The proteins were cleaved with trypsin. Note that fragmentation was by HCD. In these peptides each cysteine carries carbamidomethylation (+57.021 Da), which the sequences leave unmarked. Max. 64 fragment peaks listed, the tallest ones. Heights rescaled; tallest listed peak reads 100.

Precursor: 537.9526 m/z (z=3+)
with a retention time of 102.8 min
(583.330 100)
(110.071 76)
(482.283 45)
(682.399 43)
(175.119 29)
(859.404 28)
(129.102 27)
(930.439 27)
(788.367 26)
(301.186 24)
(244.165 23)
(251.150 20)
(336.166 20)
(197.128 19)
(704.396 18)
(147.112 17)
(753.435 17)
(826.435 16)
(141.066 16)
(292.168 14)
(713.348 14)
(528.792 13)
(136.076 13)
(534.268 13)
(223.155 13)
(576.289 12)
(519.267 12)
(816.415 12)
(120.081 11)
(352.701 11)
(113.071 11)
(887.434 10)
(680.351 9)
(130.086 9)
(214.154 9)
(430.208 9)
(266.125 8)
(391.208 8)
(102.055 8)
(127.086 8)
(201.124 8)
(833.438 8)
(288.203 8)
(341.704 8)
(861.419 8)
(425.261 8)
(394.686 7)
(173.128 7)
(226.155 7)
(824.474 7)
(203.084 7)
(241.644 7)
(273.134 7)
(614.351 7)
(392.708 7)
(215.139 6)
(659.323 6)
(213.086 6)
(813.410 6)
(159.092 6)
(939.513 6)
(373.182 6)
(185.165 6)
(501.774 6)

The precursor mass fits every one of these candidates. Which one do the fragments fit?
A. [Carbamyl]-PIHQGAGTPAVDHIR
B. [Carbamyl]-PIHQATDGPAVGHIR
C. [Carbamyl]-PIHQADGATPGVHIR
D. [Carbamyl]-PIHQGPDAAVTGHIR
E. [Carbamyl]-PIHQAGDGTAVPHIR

It is D, [Carbamyl]-PIHQGPDAAVTGHIR.

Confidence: 99%
Interpreted peaks:
y1	175.119
y2	288.203
y3	425.261
y4	482.283
y4^2+	241.644
y5	583.330
y5^2+	292.168
y6	682.399
y6^2+	341.704
y7	753.435
y8	824.474
b1	141.066
b3	391.208
b4	519.267
b5	576.289
b7	788.367
b7^2+	394.686
b8	859.404
b8^2+	430.208
b9	930.439
a1	113.071
a2	226.155
int. VT-CO	173.128
int. VT	201.124
int. PD	213.086
int. IH-CO	223.155
int. IH	251.150
int. HQ	266.125
imm H	110.071